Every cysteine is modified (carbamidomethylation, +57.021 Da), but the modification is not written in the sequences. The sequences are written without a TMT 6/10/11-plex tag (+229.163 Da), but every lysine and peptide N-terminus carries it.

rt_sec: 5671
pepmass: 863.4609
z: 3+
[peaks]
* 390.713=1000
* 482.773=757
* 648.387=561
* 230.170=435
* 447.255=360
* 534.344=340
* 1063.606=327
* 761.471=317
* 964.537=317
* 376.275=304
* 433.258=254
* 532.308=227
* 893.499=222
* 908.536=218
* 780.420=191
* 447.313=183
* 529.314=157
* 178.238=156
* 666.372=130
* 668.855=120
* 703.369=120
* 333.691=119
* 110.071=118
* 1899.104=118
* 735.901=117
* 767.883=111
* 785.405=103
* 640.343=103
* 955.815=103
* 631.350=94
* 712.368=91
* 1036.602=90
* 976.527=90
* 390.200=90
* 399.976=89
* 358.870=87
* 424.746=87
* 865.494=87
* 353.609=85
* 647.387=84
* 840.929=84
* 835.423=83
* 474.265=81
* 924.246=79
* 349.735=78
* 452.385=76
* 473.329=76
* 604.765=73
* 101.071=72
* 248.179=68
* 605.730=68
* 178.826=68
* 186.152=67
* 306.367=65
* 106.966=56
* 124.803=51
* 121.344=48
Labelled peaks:
376.275  y1 +K
447.313  y2 +A
534.344  y3 +S
648.387  y4 +N
761.471  y5 +I
908.536  y6 +F
1036.602  y7 +Q
529.314  b3 +LGE
666.372  b4 +H
333.691  b4^2
780.420  b5 +N
390.713  b5^2
893.499  b6 +I
447.255  b6^2
964.537  b7 +A
482.773  b7^2
1063.606  b8 +V
532.308  b8^2
640.343  b10^2 +SE
668.855  b11^2 +G
712.368  b12^2 +S
840.929  b14^2 +EQ
474.265  b7-17^2
703.369  b12-18^2
767.883  b13-18^2
101.071  Imm-Q
110.071  Imm-H
230.170  cleaved tag
Rank 1: LGEHNIAVSEGSEQFINSAK
Confidence: 99%
Next best: -
Elemental formula: C107[13C]8H184N28[15N]2O37 | Theoretical neutral mass: 2587.3648 Da | Precursor error: -1.5 ppm | Matched intensity: 73% | Bond coverage: 16 of 19 | Species: Felis catus | Residues whose order the peaks leave open: L1-E3, S9-E10

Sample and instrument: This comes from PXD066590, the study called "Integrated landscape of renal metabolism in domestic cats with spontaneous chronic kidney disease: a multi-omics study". This one is from Felis catus. Sample conditions: material: kidney cortex. Proteolysis was carried out with trypsin. Instrument: Orbitrap Fusion Lumos.